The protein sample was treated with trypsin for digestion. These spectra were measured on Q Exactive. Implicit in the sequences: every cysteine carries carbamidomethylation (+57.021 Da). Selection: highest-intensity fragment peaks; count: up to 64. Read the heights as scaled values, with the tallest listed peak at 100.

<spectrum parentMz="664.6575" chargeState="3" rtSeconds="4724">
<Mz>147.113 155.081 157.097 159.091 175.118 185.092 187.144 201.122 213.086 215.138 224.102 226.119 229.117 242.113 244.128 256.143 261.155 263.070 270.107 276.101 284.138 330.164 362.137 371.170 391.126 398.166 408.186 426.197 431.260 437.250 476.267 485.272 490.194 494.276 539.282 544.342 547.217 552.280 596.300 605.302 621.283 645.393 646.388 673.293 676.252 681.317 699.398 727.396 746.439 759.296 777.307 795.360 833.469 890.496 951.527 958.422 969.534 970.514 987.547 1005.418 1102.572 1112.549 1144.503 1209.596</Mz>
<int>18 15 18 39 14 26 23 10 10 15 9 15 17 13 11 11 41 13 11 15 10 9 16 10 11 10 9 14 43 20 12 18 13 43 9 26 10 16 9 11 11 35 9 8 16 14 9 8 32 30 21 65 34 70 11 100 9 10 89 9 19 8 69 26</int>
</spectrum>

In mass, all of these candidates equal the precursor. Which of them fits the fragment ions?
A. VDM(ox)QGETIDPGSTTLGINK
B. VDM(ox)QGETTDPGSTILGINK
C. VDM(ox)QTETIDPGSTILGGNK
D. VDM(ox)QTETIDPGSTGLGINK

VDM(ox)QGETIDPGSTTLGINK, labeled A.

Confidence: near certain
Matched peaks:
y10 987.547
y9 890.496
y10++ 494.276
y4 431.260
y2 261.155
y6 645.393
y8 833.469
y7 746.439
b7-H2O 759.296
y5 544.342
internal DP-CO 185.092
internal TI-CO 187.144
b7 777.307
y11 1102.572
y1 147.113
y10-H2O++ 485.272
internal ID 229.117
b6 676.252
b3 362.137
internal PG 155.081
internal M(ox)Q 276.101
internal TI 215.138
b4-CH4SO 426.197
internal PGS 242.113
internal DM(ox) 263.070
b4 490.194
internal DM(ox)Q 391.126
y2-NH3 244.128
internal DPG 270.107
internal DP 213.086
internal ID-CO 201.122
b5 547.217
y10-NH3 970.514
internal TID 330.164
internal PGS-H2O 224.102
b9 1005.418
y10-H2O 969.534